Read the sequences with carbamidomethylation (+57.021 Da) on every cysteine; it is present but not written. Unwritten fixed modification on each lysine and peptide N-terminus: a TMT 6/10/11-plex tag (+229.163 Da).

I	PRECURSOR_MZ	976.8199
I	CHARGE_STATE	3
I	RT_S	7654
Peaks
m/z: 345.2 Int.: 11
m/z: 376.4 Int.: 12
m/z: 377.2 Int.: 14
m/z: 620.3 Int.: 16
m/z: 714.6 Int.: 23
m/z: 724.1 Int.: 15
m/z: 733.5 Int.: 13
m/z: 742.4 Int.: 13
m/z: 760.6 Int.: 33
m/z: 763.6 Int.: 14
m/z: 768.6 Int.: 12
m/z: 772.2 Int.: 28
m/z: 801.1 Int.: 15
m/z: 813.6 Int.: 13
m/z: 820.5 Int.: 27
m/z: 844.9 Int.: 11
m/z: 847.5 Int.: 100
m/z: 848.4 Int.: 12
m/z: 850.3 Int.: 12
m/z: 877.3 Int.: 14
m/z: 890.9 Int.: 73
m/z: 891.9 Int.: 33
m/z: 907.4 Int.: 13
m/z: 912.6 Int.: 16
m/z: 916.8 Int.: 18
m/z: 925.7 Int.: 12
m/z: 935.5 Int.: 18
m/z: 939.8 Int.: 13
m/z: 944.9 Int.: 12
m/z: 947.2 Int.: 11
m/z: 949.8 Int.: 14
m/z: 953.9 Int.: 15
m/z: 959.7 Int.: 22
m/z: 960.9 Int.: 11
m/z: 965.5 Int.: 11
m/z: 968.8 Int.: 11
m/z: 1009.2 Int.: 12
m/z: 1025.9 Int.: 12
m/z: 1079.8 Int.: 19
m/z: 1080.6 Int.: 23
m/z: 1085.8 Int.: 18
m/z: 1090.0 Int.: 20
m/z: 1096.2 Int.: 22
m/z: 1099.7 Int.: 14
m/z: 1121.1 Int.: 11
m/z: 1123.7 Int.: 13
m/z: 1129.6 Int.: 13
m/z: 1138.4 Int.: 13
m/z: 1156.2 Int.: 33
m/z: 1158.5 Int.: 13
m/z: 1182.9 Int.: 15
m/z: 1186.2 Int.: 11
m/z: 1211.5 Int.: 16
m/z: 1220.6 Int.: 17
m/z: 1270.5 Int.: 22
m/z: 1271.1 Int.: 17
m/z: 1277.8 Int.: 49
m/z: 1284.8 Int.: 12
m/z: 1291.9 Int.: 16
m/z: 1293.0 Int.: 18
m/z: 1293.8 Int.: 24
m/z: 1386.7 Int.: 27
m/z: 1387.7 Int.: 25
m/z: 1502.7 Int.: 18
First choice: N(deam)NVAIAVTYNHDGSYSMQIEDK
Reliability: 0.85
Other candidates: NN(deam)VAIAVTYNHDGSYSMQIEDK (prob. 0.10)
Too few site-determining ions to place the modification firmly.
Modifications: deamidation on N1; Formula: C121[13C]8H200N30[15N]2O43S; Mass error: +0.1 ppm; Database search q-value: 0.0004; Taxon: Homo sapiens; Residues whose order the peaks leave open: N2-V3, A4-I5, T8-Y9, N10-H11, G13-Y15, S16-Q18, E20-D21
Labelled peaks (first sequence):
772.2: b12++
1386.7: y10+
1387.7: y10+ M+1
714.6: b11++
1079.8: y7+
1293.0: y21++
912.6: b7+
620.3: y3+
877.3: y13++
742.4: b5+
733.5: y4+
813.6: b6+
376.4: y1+
1009.2: y15++
925.7: b15++
345.2: b1+
1186.2: y19++

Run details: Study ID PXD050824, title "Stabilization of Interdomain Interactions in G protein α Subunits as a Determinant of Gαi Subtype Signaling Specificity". The sample was sourced from Homo sapiens. The enzyme used for digestion was trypsin. Acquired on Orbitrap Fusion with CID. MS2 resolution: low (0.5 m/z tolerance).